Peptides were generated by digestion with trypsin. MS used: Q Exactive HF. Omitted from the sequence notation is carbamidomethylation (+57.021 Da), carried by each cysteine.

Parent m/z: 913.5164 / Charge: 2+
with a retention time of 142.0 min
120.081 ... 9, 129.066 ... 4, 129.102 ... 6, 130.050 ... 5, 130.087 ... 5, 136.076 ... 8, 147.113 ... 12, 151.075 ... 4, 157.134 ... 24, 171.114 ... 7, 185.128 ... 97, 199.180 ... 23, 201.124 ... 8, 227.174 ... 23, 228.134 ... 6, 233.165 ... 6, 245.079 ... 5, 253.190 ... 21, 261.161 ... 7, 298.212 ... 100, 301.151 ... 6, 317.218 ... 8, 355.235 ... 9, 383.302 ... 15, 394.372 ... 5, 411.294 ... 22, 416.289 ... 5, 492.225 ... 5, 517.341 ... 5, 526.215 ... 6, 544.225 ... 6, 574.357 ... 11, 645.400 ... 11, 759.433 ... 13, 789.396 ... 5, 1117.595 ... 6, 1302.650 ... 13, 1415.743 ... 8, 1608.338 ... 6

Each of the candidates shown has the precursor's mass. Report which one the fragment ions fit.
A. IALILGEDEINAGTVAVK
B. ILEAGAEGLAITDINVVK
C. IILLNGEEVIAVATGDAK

A, which is IALILGEDEINAGTVAVK. Matched b and y ions: 12 for A, 2 for B and 2 for C.

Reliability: 99%
Ion assignments:
AG internal	129.066
y1-H2O	129.102
y1-NH3	130.087
y1	147.113
a2	157.134
LG internal	171.114
b2	185.128
LI-CO internal	199.180
TV internal	201.124
LI internal	227.174
IN internal	228.134
ED internal	245.079
b3	298.212
y3	317.218
a4	383.302
b4	411.294
y4	416.289
y5	517.341
y6	574.357
y7	645.400
y8	759.433
y13	1302.650
y14	1415.743